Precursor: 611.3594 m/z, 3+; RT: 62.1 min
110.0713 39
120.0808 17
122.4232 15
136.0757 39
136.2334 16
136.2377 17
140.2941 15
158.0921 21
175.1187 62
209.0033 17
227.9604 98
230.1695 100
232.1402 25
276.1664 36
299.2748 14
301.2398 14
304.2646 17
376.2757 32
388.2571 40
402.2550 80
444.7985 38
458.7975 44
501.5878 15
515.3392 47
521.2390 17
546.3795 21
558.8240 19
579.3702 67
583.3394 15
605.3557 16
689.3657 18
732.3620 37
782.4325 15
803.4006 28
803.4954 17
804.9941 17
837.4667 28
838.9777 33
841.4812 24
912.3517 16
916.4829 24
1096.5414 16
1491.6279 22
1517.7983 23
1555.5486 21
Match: (tmt)-K(tmt)SELLAGLNSEGR
Match confidence: very high
Could also be: none in contention
PTMs: a TMT 6/10/11-plex tag on the N-terminus and a TMT 6/10/11-plex tag on K1; Molecular formula: C73[13C]8H140N20[15N]2O25; Calculated mass: 1831.0569 Da; Bonds covered: 7 of 12; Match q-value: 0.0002; Species: Drosophila melanogaster; Residues the ladder does not order: K1-E3, L8-E11
Fragment ions: 158.0921: y1-NH3, 175.1187: y1, 230.1695: cleaved tag, 232.1402: y2, 402.2550: b3(2+), 458.7975: b4(2+), 515.3392: b5(2+), 579.3702: b7(2+), 605.3557: precursor-H2O(3+), 732.3620: y7, 803.4006: y8, 803.4954: b3, 916.4829: y9

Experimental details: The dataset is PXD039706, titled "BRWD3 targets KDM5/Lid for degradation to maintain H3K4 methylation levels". The sample comes from Drosophila melanogaster. The sample: material: embryos; time: 18-24 h after egg laying; extract: anti-HA immunoprecipitation; mixed conditions: BRWD3-HA IP and Oregon-R control IP, 3 replicates each. Cleavage enzyme: trypsin. Fragmentation was carried out by HCD, with Orbitrap Fusion as the instrument.